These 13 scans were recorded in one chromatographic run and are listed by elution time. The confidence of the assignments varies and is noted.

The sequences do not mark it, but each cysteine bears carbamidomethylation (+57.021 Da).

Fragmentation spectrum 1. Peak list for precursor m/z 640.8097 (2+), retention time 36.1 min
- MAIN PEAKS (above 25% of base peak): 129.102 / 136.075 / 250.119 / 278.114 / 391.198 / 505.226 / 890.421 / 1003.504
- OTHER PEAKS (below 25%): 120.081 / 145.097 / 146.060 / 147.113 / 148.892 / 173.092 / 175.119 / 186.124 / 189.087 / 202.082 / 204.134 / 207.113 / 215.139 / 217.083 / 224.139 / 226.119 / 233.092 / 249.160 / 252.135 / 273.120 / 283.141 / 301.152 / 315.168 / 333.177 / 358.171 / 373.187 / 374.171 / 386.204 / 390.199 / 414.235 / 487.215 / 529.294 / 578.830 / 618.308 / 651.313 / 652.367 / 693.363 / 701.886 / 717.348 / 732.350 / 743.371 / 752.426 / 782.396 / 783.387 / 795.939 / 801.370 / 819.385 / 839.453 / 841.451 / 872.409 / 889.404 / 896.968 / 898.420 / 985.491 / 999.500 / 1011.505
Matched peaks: [(333.18, "y3"), (390.20, "y4"), (505.23, "y5"), (618.31, "y6"), (732.35, "y7"), (819.39, "y8"), (890.42, "y9"), (1003.50, "y10"), (278.11, "b2"), (391.20, "b3"), (315.17, "y3-H2O"), (487.22, "y5-H2O"), (358.17, "y7-NH3²⁺"), (801.37, "y8-H2O"), (872.41, "y9-H2O"), (985.49, "y10-H2O"), (373.19, "b3-H2O"), (374.17, "b3-NH3"), (250.12, "a2"), (186.12, "internal GK"), (202.08, "internal SN"), (273.12, "internal ASN"), (301.15, "internal N(deam)GK"), (386.20, "internal IASN"), (414.24, "internal LN(deam)GK"), (136.08, "Y immonium")]
Candidate sequences:
  NYIASNLN(deam)GKGE, 99%

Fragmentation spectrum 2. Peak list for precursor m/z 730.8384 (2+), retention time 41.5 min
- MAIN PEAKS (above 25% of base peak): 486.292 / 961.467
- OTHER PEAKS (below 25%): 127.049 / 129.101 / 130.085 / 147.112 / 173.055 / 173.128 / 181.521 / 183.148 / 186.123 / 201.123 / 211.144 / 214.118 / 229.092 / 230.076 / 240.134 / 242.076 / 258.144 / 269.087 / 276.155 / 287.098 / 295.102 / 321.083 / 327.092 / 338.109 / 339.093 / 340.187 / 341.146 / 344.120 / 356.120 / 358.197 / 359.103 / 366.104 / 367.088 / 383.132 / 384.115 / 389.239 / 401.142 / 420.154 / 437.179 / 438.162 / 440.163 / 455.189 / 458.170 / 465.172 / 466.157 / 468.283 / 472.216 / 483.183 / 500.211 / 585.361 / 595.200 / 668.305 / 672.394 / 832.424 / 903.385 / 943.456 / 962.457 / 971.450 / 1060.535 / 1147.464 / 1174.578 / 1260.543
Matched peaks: [(147.11, "y1"), (276.16, "y2"), (389.24, "y3"), (486.29, "y4"), (585.36, "y5"), (672.39, "y6"), (832.42, "y7"), (961.47, "y8"), (1060.54, "y9"), (1174.58, "y10"), (173.06, "b2"), (287.10, "b3"), (401.14, "b4"), (500.21, "b5"), (129.10, "y1-H2O"), (130.09, "y1-NH3"), (258.14, "y2-H2O"), (468.28, "y4-H2O"), (943.46, "y8-H2O"), (269.09, "b3-H2O"), (383.13, "b4-H2O"), (384.12, "b4-NH3"), (483.18, "b5-NH3"), (472.22, "a5"), (183.15, "internal PL-CO"), (186.12, "internal NV-CO"), (211.14, "internal PL"), (214.12, "internal NV"), (229.09, "internal NN"), (230.08, "internal N(deam)N"), (340.19, "internal PLE"), (344.12, "internal N(deam)NN")]
Candidate sequences:
  GN(deam)NNVECSVPLEK, 95%

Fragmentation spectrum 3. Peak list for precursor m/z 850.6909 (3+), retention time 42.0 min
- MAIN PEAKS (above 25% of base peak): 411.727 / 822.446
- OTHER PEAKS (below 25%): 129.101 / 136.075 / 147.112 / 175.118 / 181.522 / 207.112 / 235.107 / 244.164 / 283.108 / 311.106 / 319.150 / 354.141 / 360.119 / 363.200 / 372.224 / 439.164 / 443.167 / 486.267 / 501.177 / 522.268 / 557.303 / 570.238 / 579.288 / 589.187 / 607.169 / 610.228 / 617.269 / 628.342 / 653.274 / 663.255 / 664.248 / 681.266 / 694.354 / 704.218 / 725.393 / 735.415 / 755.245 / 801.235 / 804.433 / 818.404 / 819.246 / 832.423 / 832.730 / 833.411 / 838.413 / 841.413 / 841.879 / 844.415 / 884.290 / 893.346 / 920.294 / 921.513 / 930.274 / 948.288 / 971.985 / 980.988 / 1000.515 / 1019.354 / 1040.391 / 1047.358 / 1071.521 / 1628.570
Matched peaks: [(147.11, "y1"), (244.16, "y2"), (372.22, "y4"), (486.27, "y6"), (557.30, "y7"), (628.34, "y8"), (725.39, "y9"), (363.20, "y9²⁺"), (822.45, "y10"), (411.73, "y10²⁺"), (921.51, "y11"), (311.11, "b2"), (439.16, "b3"), (129.10, "y1-H2O"), (283.11, "a2"), (136.08, "Y immonium")]
Candidate sequences:
  M(ox)YQGGAAPDMGGDDDEVPPAAGGAGPK as its M+3 isotope, 75%
  M(ox)YQ(deam)GGAAPDMGGDDDEVPPAAGGAGPK as its M+2 isotope, 10%
A deamidated peptide is hard to tell from a heavier isotope of the unmodified one.

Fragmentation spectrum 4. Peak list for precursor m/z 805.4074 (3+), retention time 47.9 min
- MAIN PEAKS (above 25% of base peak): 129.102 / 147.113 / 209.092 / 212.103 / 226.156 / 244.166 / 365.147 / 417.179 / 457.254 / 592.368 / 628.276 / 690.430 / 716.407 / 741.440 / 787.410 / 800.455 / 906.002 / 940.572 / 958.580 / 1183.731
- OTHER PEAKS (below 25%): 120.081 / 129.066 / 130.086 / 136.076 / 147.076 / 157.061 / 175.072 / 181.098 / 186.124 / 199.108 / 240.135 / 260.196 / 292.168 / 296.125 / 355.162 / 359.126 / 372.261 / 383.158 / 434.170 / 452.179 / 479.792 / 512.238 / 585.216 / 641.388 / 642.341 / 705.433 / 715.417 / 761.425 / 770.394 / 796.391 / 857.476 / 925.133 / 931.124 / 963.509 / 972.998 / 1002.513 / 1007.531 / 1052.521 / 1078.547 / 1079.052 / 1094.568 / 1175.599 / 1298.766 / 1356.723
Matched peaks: [(147.11, "y1"), (244.17, "y2"), (372.26, "y3"), (705.43, "y6"), (958.58, "y9"), (479.79, "y9²⁺"), (1183.73, "y11"), (592.37, "y11²⁺"), (1298.77, "y12"), (800.46, "y15²⁺"), (857.48, "y16²⁺"), (906.00, "y17²⁺"), (963.51, "y18²⁺"), (129.10, "y1-H2O"), (130.09, "y1-NH3"), (226.16, "y2-H2O"), (209.09, "b2-H2O"), (296.13, "b3-H2O"), (383.16, "b4-H2O"), (585.22, "b6-H2O"), (199.11, "a2"), (147.08, "internal SS-CO"), (157.06, "internal SS-H2O"), (175.07, "internal SS"), (212.10, "internal PN"), (292.17, "internal YK"), (417.18, "internal PGFD"), (628.28, "internal PNPGFD"), (120.08, "F immonium"), (136.08, "Y immonium")]
Candidate sequences:
  EPSSSDPNPGFDPKPGVAVYKPK as its M+1 isotope, 99%

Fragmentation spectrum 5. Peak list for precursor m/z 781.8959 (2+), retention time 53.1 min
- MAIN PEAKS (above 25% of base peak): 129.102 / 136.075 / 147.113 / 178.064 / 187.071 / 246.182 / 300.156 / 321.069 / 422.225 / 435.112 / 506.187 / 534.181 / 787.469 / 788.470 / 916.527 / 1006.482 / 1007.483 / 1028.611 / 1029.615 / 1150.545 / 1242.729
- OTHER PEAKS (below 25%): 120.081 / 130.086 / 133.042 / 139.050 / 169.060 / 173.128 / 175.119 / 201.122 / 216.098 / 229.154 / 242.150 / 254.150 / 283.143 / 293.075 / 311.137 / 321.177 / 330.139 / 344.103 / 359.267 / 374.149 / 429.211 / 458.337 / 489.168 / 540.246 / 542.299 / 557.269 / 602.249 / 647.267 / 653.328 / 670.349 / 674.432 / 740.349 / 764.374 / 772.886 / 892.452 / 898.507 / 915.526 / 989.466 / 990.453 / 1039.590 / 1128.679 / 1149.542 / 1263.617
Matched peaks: [(147.11, "y1"), (246.18, "y2"), (359.27, "y3"), (458.34, "y4"), (787.47, "y7"), (915.53, "y8"), (1028.61, "y9"), (321.07, "b2"), (435.11, "b3"), (534.18, "b4"), (647.27, "b5"), (129.10, "y1-H2O"), (130.09, "y1-NH3"), (229.15, "y2-NH3"), (898.51, "y8-NH3"), (133.04, "a1"), (293.08, "a2"), (506.19, "a4"), (772.89, "precursor-NH3²⁺"), (330.14, "internal QNS"), (374.15, "internal CNV"), (429.21, "internal NSQV"), (788.47, "y7 13C"), (916.53, "y8 13C"), (1029.62, "y9 13C")]
Candidate sequences:
  CCNVLQNSQVIVK as its M+1 isotope, 99%

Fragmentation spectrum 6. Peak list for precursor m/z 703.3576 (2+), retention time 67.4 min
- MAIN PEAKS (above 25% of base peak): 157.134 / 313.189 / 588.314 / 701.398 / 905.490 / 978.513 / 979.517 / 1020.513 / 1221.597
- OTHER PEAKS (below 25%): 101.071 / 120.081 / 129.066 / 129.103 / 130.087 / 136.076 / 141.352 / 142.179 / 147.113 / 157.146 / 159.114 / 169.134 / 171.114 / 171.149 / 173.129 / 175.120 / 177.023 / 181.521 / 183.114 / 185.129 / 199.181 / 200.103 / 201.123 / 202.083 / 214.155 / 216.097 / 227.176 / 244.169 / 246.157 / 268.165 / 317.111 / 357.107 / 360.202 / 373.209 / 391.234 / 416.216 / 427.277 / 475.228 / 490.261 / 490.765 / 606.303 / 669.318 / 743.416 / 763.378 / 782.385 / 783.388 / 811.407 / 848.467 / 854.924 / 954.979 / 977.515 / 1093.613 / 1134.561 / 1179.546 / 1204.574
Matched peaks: [(175.12, "y1"), (246.16, "y2"), (360.20, "y3"), (475.23, "y4"), (588.31, "y5"), (701.40, "y6"), (848.47, "y7"), (905.49, "y8"), (1020.51, "y9"), (1134.56, "y10"), (1221.60, "y11"), (185.13, "b2"), (1204.57, "y11-NH3"), (157.13, "a2"), (244.17, "a3"), (173.13, "internal LS-CO"), (183.11, "internal LS-H2O"), (199.18, "internal LL-CO"), (201.12, "internal LS"), (202.08, "internal SN"), (227.18, "internal LL"), (317.11, "internal SND"), (120.08, "F immonium")]
Candidate sequences:
  ALSNDGFLLN(deam)NAR, 98%

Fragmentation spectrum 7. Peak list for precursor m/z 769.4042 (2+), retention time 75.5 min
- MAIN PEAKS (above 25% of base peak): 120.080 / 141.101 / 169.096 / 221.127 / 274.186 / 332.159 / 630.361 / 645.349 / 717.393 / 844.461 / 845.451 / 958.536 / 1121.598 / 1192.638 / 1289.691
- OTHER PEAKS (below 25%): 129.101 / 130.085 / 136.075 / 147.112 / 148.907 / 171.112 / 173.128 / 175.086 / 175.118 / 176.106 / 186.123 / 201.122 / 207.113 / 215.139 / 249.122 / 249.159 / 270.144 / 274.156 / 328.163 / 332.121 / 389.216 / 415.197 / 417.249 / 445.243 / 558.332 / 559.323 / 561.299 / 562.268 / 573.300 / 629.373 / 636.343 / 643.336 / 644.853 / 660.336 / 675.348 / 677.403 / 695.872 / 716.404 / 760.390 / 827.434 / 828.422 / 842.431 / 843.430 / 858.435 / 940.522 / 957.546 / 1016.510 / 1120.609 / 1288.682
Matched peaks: [(175.12, "y1"), (274.19, "y2"), (389.22, "y3"), (559.32, "y5"), (630.36, "y6"), (717.39, "y7"), (845.45, "y8"), (958.54, "y9"), (1121.60, "y10"), (561.30, "y10²⁺"), (1192.64, "y11"), (1289.69, "y12"), (645.35, "y12²⁺"), (695.87, "y13²⁺"), (249.12, "b2"), (827.43, "y8-H2O"), (828.42, "y8-NH3"), (940.52, "y9-H2O"), (636.34, "y12-H2O²⁺"), (328.16, "b3-H2O"), (562.27, "b5-H2O"), (675.35, "b6-H2O"), (221.13, "a2"), (171.11, "internal GL"), (270.14, "internal TPA"), (332.16, "internal PAY"), (445.24, "internal PAYL"), (660.34, "internal PAYLQS"), (120.08, "F immonium"), (136.08, "Y immonium")]
Candidate sequences:
  FTPAYLQSAGLN(deam)VR, 99%

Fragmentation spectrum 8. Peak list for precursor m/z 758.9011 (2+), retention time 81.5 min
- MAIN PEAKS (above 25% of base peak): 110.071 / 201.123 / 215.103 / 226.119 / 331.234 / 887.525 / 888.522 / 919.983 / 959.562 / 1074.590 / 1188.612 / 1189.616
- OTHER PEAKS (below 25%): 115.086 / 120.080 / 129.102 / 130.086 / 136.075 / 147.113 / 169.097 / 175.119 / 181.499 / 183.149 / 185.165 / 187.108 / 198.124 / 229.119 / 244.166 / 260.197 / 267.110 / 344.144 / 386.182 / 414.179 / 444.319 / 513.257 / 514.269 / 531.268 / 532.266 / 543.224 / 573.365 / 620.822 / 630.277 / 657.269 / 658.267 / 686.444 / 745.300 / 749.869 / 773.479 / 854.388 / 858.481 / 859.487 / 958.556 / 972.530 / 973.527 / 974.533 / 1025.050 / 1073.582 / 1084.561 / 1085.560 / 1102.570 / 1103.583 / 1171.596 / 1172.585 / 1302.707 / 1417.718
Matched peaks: [(147.11, "y1"), (260.20, "y2"), (331.23, "y3"), (444.32, "y4"), (573.37, "y5"), (686.44, "y6"), (773.48, "y7"), (887.53, "y8"), (958.56, "y9"), (1073.58, "y10"), (1188.61, "y11"), (215.10, "b2"), (129.10, "y1-H2O"), (130.09, "y1-NH3"), (1171.60, "y11-NH3"), (187.11, "a2"), (344.14, "internal DID"), (888.52, "y8 13C"), (959.56, "y9 13C"), (1074.59, "y10 13C"), (1189.62, "y11 13C")]
Candidate sequences:
  VDIDDANSLEIALK as its M+1 isotope, 99%

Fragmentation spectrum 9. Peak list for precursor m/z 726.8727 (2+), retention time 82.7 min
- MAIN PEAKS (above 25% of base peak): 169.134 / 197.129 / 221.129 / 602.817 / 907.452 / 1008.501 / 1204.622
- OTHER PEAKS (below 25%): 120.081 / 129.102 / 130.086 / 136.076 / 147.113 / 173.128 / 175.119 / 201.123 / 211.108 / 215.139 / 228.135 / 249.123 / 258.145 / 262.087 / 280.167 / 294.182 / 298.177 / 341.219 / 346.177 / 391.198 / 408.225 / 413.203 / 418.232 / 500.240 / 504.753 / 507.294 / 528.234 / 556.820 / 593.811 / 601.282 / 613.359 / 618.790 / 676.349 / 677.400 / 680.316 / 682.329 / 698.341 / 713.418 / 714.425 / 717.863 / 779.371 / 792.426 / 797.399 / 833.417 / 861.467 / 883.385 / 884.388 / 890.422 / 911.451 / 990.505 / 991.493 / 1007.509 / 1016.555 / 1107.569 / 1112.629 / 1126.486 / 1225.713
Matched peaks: [(147.11, "y1"), (294.18, "y2"), (408.23, "y3"), (507.29, "y4"), (677.40, "y6"), (792.43, "y7"), (907.45, "y8"), (1008.50, "y9"), (504.75, "y9²⁺"), (1107.57, "y10"), (1204.62, "y11"), (602.82, "y11²⁺"), (676.35, "y12²⁺"), (249.12, "b2"), (346.18, "b3"), (129.10, "y1-H2O"), (130.09, "y1-NH3"), (391.20, "y3-NH3"), (890.42, "y8-NH3"), (593.81, "y11-H2O²⁺"), (221.13, "a2"), (717.86, "precursor-H2O²⁺"), (169.13, "internal PV-CO"), (173.13, "internal VT-CO"), (197.13, "internal PV"), (201.12, "internal VT"), (280.17, "internal PVT-H2O"), (298.18, "internal PVT"), (413.20, "internal PVTN(deam)"), (528.23, "internal PVTN(deam)D"), (120.08, "F immonium")]
Candidate sequences:
  TFPVTN(deam)DGLVNFK, 99%

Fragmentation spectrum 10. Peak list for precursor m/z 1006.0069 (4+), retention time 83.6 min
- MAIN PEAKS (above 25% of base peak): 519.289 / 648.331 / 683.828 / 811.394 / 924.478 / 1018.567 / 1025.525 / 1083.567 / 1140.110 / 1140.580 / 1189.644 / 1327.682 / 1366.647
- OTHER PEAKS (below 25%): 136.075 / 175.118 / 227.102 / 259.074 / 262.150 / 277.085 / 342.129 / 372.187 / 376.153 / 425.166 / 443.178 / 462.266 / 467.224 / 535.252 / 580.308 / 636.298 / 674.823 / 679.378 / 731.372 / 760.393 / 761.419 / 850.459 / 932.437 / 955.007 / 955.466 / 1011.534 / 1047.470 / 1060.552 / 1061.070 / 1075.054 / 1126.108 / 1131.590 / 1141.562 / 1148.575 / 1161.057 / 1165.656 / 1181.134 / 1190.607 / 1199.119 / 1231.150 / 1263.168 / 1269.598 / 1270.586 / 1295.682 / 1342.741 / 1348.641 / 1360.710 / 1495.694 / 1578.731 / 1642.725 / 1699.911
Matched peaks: [(175.12, "y1"), (262.15, "y2"), (462.27, "y4"), (519.29, "y5"), (648.33, "y6"), (811.39, "y7"), (924.48, "y8"), (1025.53, "y9"), (1269.60, "y11"), (1366.65, "y12"), (683.83, "y12²⁺"), (1495.69, "y13"), (1642.73, "y14"), (1161.06, "y21²⁺"), (372.19, "b4"), (535.25, "b5"), (636.30, "b6"), (1018.57, "b9"), (1342.74, "b13"), (1699.91, "b16"), (850.46, "b16²⁺"), (1083.57, "b21²⁺"), (1140.11, "b22²⁺"), (1189.64, "b23²⁺"), (1263.17, "b24²⁺"), (1327.68, "b25²⁺"), (1348.64, "y12-H2O"), (674.82, "y12-H2O²⁺"), (1578.73, "y14-CH4SO"), (731.37, "b7-H2O"), (1075.05, "b21-NH3²⁺"), (1131.59, "b22-NH3²⁺"), (1181.13, "b23-NH3²⁺"), (227.10, "internal EP"), (259.07, "internal M(ox)E-H2O"), (277.09, "internal M(ox)E"), (342.13, "internal PED"), (376.15, "internal VM(ox)E"), (443.18, "internal PEDT"), (467.22, "internal PPTGN"), (580.31, "internal PPTGNI"), (136.08, "Y immonium")]
Candidate sequences:
  SGINYTIIRPGGLKNDPPTGNIVM(ox)EPEDTLYEGSISR as its M+1 isotope, 99%

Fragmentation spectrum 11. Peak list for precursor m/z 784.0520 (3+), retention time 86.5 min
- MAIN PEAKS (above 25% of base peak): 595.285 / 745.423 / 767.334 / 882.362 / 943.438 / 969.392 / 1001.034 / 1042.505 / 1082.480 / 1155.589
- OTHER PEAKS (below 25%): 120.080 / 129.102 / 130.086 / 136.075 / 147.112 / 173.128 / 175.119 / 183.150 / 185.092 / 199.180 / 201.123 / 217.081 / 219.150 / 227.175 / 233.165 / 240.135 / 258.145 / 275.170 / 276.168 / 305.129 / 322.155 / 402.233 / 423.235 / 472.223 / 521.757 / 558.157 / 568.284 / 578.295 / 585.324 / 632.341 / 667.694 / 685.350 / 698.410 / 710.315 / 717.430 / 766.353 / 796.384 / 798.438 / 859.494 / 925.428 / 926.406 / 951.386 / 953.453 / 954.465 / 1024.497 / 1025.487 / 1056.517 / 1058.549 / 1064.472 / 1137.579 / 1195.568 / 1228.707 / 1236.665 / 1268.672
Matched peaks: [(175.12, "y1"), (276.17, "y2"), (423.24, "y3"), (595.29, "y5"), (710.32, "y6"), (767.33, "y7"), (882.36, "y8"), (969.39, "y9"), (1082.48, "y10"), (1195.57, "y11"), (585.32, "b5"), (943.44, "b8"), (472.22, "b8²⁺"), (1042.51, "b9"), (521.76, "b9²⁺"), (1155.59, "b10"), (578.30, "b10²⁺"), (1268.67, "b11"), (951.39, "y9-H2O"), (1064.47, "y10-H2O"), (796.38, "b7-H2O"), (925.43, "b8-H2O"), (926.41, "b8-NH3"), (1024.50, "b9-H2O"), (1025.49, "b9-NH3"), (1137.58, "b10-H2O"), (217.08, "a2"), (173.13, "internal LS-CO"), (199.18, "internal LL-CO"), (201.12, "internal LS"), (227.18, "internal LL"), (120.08, "F immonium")]
Candidate sequences:
  EDLKVNDEVLLLSDGN(deam)GDFTR, 99%

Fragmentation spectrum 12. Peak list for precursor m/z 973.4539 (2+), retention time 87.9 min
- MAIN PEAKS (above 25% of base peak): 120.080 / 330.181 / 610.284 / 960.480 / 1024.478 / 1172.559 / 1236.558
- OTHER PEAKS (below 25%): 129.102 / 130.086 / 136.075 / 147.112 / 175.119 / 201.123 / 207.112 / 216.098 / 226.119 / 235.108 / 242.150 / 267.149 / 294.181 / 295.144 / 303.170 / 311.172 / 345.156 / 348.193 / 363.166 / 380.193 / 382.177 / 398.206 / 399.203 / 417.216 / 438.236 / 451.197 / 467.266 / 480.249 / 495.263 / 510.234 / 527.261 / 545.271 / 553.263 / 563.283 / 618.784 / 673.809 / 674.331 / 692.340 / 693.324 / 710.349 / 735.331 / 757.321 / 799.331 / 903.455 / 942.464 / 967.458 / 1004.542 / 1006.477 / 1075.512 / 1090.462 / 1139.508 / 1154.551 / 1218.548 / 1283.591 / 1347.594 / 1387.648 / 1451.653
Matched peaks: [(147.11, "y1"), (294.18, "y2"), (438.24, "y4"), (553.26, "y5"), (610.28, "y6"), (757.32, "y7"), (967.46, "y9"), (1024.48, "y10"), (1139.51, "y11"), (1236.56, "y12"), (618.78, "y12²⁺"), (1451.65, "y14"), (201.12, "b2"), (348.19, "b3"), (495.26, "b4"), (710.35, "b6"), (129.10, "y1-H2O"), (130.09, "y1-NH3"), (903.46, "y9-CH4SO"), (960.48, "y10-CH4SO"), (1006.48, "y10-H2O"), (1075.51, "y11-CH4SO"), (1218.55, "y12-H2O"), (1347.59, "y13-NH3"), (673.81, "y13-H2O²⁺"), (1387.65, "y14-CH4SO"), (330.18, "b3-H2O"), (692.34, "b6-H2O"), (693.32, "b6-NH3"), (1172.56, "b11-NH3"), (467.27, "a4"), (207.11, "internal SF-CO"), (216.10, "internal SQ"), (226.12, "internal QP"), (235.11, "internal SF"), (267.15, "internal FF-CO"), (295.14, "internal FF"), (345.16, "internal FSQ-H2O"), (363.17, "internal FSQ"), (382.18, "internal SFF"), (480.25, "internal PDGPL"), (510.23, "internal FFSQ"), (120.08, "F immonium")]
Candidate sequences:
  LSFFSQPDGPLM(ox)GN(deam)GSFK, 99%

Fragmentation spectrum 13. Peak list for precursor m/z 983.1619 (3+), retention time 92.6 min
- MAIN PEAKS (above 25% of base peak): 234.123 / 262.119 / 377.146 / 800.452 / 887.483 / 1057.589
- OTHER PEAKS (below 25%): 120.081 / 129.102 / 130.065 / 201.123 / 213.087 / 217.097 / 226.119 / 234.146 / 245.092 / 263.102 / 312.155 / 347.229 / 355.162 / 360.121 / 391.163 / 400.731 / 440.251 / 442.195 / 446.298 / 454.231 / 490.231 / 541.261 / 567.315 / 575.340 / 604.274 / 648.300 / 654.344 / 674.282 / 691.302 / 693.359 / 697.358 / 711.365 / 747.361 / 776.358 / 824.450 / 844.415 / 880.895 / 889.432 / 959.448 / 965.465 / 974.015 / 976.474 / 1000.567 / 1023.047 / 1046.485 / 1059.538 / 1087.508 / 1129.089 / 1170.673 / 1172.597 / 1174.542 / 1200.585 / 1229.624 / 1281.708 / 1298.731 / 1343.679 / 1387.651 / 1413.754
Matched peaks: [(234.15, "y2"), (347.23, "y3"), (446.30, "y4"), (575.34, "y5"), (800.45, "y7"), (400.73, "y7²⁺"), (887.48, "y8"), (1000.57, "y9"), (1057.59, "y10"), (1170.67, "y11"), (1298.73, "y12"), (1413.75, "y13"), (1023.05, "y18²⁺"), (1129.09, "y20²⁺"), (1172.60, "y21²⁺"), (1229.62, "y22²⁺"), (1343.68, "y24²⁺"), (262.12, "b2"), (377.15, "b3"), (490.23, "b4"), (604.27, "b5"), (691.30, "b6"), (1387.65, "b12"), (129.10, "y1-H2O"), (1281.71, "y12-NH3"), (245.09, "b2-NH3"), (360.12, "b3-NH3"), (674.28, "b6-NH3"), (880.90, "b15-NH3²⁺"), (234.12, "a2"), (201.12, "internal LS"), (213.09, "internal PD"), (226.12, "internal PQ"), (263.10, "internal FD"), (312.16, "internal PDV"), (355.16, "internal PQE"), (391.16, "internal FDQ"), (440.25, "internal PDVK"), (442.20, "internal SPQE"), (454.23, "internal PQEV"), (567.32, "internal PQEVI"), (654.34, "internal PQEVIS"), (120.08, "F immonium")]
Candidate sequences:
  NFDLNSPDVKQQ(deam)FDQIGLSPQEVISK, 50%
  NFDLNSPDVKQ(deam)QFDQIGLSPQEVISK, 45%
The fragments leave the site open.

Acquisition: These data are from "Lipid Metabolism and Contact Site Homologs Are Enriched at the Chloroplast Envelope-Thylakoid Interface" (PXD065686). Sample from Lathyrus oleraceus. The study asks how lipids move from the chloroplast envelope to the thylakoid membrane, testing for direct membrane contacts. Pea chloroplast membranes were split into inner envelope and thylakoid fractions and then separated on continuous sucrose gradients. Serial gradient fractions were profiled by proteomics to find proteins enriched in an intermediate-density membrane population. The sample: material: chloroplast membrane fraction; extract: sucrose gradient membrane fraction, in-gel tryptic digest. Protease: trypsin. The data come from Orbitrap Eclipse.